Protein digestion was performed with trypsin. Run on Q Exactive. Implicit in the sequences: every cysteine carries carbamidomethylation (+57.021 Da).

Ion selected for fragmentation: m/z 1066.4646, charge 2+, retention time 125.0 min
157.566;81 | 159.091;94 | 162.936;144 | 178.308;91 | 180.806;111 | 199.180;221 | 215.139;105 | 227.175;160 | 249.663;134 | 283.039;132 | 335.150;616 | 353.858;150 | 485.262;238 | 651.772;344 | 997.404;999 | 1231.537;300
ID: ILEEIDGMSFPESFSDCR
Conf.: 60%
Precursor neutral mass: 2130.915 Da
Fragment ions:
335.150,y2
997.404,y8
227.175,b2
485.262,b4
199.180,a2